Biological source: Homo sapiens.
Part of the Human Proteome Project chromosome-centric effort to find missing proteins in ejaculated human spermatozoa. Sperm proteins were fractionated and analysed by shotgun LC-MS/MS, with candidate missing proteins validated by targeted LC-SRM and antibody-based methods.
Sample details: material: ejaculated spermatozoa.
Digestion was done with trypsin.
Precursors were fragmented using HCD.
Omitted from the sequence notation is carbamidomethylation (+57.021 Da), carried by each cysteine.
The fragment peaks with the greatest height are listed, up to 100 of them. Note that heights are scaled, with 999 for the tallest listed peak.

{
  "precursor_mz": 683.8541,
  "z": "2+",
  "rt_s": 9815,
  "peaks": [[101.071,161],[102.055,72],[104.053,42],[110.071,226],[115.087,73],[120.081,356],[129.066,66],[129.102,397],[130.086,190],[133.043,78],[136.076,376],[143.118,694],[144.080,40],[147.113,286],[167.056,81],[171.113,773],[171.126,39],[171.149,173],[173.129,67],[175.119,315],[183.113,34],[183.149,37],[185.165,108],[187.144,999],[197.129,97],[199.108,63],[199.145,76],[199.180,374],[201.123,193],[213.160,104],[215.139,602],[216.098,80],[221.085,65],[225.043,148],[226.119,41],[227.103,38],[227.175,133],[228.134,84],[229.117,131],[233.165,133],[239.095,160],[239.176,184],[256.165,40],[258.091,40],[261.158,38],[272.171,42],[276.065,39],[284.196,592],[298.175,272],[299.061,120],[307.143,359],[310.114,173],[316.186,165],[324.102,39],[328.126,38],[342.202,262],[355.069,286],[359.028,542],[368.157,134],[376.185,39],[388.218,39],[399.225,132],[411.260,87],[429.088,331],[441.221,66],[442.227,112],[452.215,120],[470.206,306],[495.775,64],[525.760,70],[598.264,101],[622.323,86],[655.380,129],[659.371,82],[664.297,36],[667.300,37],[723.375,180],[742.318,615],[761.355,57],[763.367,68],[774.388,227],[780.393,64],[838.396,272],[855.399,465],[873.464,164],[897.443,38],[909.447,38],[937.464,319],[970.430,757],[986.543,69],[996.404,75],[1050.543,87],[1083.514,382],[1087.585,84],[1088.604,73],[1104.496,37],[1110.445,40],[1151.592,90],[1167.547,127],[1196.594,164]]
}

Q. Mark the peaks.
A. 147.113 = y1; 307.143 = y2; 470.206 = y3; 598.264 = y4; 742.318 = y6; 855.399 = y7; 970.430 = y8; 1083.514 = y9; 1196.594 = y10; 171.113 = b2; 284.196 = b3; 129.102 = y1-H2O; 130.086 = y1-NH3; 143.118 = a2; 342.202 = int. IID; 399.225 = int. IDLG; 101.071 = Imm-Q; 133.043 = Imm-C(cam); 136.076 = Imm-Y

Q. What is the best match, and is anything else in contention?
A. AVIIDLGSQYCK
Probability: 0.99
Alternative assignments: none in contention

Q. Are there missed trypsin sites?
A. None present.